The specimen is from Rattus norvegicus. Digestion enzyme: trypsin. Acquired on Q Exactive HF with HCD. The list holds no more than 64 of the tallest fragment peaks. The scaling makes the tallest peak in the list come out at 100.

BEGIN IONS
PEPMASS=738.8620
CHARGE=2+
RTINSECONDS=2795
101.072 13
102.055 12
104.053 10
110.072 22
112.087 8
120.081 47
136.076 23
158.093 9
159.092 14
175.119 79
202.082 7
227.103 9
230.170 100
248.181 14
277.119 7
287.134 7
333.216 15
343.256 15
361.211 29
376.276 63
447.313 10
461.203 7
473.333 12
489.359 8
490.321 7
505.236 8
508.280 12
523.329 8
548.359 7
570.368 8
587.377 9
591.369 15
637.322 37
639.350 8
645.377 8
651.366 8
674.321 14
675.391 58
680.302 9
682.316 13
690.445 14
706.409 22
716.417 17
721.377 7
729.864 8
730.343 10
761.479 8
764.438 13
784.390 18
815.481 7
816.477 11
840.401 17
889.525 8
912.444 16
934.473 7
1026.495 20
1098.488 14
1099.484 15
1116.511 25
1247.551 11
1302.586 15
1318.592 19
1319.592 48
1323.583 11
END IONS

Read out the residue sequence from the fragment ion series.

The precursor appears at m/z 738.8620 with charge 2+; its neutral mass is 1475.709 Da.

y-ion ladder, read starting at the C-terminus, from H2O plus a proton (19.018):
y1 175.119: +156.101 = R
y? 840.401: +665.282 = an unresolved gap
y? 1116.511: +276.110 = perhaps E + F (order unknown)
Last y ion to whole peptide (MH+): 360.21 = M with the terminal +229.16

b ions, from the N-terminus, starting at a proton (1.007):
b1 361.211: +360.204 = M with the terminal +229.16
b2 508.280: +147.069 = F
b3 637.322: +129.042 = E
b4 784.390: +147.068 = F
b5 912.444: +128.054 = Q
b6 1026.495: +114.051 = N
Delta mass, final b ion to full peptide (MH+ minus water): 432.21 = an unresolved gap

b 1026.495 plus y 175.119 differs from the neutral mass plus two protons by 276.11 = perhaps E + F (order unknown)

So far the sequence reads (+229.16)-MFEFQN<gap 276.11>R, with masses in place of the unread parts.

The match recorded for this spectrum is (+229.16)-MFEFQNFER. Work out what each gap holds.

- FE: calculated 276.111, observed 276.11
The peptide's calculated mass is 1475.707 Da.

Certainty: near certain
Ion assignments: Imm-Q at 101.072; Imm-E at 102.055; Imm-M at 104.053; Imm-R-NH3 at 112.087; Imm-F at 120.081; y1-NH3+ at 158.093; y1+ at 175.119; cleaved tag at 230.170; y2-NH3+ at 287.134; a1+ at 333.216; b1+ at 361.211; b2+ at 508.280; b3+ at 637.322; precursor-NH3++ at 730.343; b4+ at 784.390; y6+ at 840.401; b5+ at 912.444; b6+ at 1026.495; y8-NH3+ at 1099.484; y8+ at 1116.511